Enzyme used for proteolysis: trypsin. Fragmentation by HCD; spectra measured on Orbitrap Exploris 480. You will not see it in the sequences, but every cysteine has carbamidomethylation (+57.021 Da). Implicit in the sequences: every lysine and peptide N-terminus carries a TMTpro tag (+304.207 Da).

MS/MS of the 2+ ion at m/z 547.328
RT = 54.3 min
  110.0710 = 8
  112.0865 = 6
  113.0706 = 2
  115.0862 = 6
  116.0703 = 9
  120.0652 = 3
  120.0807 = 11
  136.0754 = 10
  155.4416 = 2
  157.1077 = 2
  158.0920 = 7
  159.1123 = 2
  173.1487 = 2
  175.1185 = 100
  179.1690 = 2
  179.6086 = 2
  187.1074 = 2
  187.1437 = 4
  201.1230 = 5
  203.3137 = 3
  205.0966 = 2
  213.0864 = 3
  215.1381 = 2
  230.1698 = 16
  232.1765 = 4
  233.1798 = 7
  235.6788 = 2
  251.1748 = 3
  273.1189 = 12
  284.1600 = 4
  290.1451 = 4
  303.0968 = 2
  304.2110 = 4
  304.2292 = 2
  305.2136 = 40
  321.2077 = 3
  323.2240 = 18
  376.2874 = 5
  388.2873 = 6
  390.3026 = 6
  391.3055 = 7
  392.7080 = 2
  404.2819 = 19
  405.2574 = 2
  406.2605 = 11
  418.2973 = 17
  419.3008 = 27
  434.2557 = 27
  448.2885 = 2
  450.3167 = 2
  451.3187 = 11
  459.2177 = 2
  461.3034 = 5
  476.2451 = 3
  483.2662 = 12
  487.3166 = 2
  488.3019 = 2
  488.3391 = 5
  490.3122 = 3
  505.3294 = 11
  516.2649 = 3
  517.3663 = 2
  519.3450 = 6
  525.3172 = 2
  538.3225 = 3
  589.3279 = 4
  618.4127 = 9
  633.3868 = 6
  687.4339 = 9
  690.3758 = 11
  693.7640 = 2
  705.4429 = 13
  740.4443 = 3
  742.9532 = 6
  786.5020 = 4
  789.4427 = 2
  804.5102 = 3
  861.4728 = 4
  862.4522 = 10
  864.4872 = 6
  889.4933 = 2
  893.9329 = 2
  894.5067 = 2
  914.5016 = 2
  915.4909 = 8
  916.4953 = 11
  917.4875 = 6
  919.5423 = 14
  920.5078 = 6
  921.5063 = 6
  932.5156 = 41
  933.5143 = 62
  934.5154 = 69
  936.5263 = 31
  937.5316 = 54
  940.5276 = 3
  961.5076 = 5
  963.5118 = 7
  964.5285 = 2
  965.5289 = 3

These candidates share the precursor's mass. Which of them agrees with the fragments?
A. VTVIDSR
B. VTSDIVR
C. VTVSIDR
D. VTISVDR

Answer: D
Ion matches (b and y): 6 for A, 6 for B, 8 for C and 11 for D.

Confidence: very high
Assigned peaks: y1 = 175.1185, intact tag = 305.2136, b1 = 404.2819, b6 = 919.5423, b4 = 705.4429, y2-NH3 = 273.1189, y6 = 690.3758, b2 = 505.3294, b4-H2O = 687.4339, b3 = 618.4127, y1-NH3 = 158.0920, immonium R-NH3 = 112.0865, a1 = 376.2874, y2 = 290.1451, b5-H2O = 786.5020, y5 = 589.3279, y4 = 476.2451, prec-H2O 2+ = 538.3225, b5 = 804.5102, y4-NH3 = 459.2177, y1-H2O = 157.1077, b2-H2O = 487.3166